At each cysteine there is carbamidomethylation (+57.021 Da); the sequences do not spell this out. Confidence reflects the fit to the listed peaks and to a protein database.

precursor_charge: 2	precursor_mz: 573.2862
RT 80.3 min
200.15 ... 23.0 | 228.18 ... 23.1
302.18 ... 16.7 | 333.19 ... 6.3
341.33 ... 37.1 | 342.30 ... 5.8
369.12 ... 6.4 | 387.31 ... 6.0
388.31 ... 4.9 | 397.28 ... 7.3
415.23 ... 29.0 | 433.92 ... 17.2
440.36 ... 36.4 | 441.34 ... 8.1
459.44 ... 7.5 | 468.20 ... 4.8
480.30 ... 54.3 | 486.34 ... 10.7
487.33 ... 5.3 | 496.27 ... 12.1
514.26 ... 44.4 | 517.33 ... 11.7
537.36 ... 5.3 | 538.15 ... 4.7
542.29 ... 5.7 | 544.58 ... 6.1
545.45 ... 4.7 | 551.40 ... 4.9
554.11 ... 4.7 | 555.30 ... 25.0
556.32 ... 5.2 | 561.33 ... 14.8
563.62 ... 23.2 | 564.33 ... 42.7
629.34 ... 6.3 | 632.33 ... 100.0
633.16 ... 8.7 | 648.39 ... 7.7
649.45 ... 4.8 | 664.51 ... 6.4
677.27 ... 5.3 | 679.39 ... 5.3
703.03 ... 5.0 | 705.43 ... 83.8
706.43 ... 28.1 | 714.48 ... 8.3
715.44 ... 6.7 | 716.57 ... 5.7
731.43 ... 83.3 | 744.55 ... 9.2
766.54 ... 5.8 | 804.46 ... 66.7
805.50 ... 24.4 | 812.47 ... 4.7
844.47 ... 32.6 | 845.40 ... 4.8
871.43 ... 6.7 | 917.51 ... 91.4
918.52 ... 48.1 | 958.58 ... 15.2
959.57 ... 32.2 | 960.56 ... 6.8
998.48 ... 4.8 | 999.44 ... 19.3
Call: N[Deamidated]GELVDELQK
Posterior probability: 98%
Next best: -
Modified residues: deamidation on N1
Molecular formula: C48H80N12O20
Calculated monoisotopic mass: 1144.5612 Da
Precursor error: -2.9 ppm
Bond coverage: 7 of 9
Observed mass: 1144.558 Da
Residues whose order the peaks leave open: N1-E3
Assigned peaks: 632.33 = y5; 731.43 = y6; 514.26 = b5; 564.33 = precursor-18^2; 844.47 = y7; 415.23 = b4; 999.44 = b9; 302.18 = b3; 496.27 = b5-18; 517.33 = y4; 633.16 = y5 M+1; 397.28 = b4-18; 871.43 = b8; 629.34 = b6; 387.31 = a4; 388.31 = y3; 845.40 = y7 M+1

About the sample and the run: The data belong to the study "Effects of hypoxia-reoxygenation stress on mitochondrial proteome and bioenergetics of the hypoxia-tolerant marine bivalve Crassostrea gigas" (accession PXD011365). The analysed material came from Magallana gigas. Recorded for this sample: material: gill mitochondria; extract: phosphoprotein-enriched mitochondrial proteins. The enzyme used for digestion was trypsin. Precursor fragmentation: CID. Fragment masses are of low resolution, good to about 0.5 m/z.